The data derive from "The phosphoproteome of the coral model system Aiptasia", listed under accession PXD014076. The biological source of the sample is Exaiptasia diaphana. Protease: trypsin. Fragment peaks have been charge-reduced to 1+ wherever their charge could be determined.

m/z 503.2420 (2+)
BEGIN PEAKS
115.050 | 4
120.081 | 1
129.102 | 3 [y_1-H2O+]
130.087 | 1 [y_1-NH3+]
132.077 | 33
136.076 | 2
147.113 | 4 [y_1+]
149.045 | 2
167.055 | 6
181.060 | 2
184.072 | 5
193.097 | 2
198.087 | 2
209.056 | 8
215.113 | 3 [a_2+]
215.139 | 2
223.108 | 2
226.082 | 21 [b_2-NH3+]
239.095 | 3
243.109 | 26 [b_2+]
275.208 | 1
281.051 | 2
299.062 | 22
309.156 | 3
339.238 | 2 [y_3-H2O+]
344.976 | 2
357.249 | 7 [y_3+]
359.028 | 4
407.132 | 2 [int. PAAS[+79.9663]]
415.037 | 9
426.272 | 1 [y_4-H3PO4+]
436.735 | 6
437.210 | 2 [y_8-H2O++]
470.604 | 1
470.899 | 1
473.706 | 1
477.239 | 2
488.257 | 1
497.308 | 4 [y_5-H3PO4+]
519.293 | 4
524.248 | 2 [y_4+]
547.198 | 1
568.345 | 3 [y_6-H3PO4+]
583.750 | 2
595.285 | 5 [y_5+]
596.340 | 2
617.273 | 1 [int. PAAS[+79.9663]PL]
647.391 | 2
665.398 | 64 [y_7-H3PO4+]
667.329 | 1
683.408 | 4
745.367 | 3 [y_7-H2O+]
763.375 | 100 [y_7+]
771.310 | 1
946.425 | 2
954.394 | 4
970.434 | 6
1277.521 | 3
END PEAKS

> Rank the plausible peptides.
- NQPAAS[+79.9663]PLK | 99%

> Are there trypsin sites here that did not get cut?
No missed cleavages.

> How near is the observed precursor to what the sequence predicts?
Error in ppm: +0.2 (calculated m/z 503.2419).